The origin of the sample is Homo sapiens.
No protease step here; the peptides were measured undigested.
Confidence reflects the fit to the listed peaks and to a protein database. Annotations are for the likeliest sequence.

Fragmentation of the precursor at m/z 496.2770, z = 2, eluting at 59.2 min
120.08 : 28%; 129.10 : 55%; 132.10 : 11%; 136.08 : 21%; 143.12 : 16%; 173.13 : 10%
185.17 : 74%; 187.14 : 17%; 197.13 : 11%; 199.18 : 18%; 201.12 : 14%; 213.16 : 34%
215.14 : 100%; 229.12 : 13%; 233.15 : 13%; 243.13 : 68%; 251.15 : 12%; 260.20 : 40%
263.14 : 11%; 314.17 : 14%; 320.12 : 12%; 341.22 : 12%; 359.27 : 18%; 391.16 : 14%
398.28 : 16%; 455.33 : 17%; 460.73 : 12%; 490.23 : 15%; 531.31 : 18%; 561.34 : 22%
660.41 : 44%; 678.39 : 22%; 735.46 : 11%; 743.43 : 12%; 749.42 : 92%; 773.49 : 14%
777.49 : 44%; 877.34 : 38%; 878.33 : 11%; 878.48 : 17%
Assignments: 132.10 [y1]; 215.14 [a2]; 243.13 [b2]; 260.20 [y2]; 314.17 [b3]; 320.12 [int FGD]; 359.27 [y3]; 391.16 [int AFGD]; 531.31 [y5]; 678.39 [y6]; 749.42 [y7]
Putative IDs:
  LEAFGDVKL (almost certain)
Formula: C46H74N10O14
Calculated monoisotopic mass: 990.5386 Da
Cleavages seen: 6 of 8
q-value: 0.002
From protein: Hydroxymethylglutaryl-CoA synthase, cytoplasmic (HMGCS1, Q01581)
Protein positions: 298-306
Organism: Homo sapiens
Neutral mass: 990.539 Da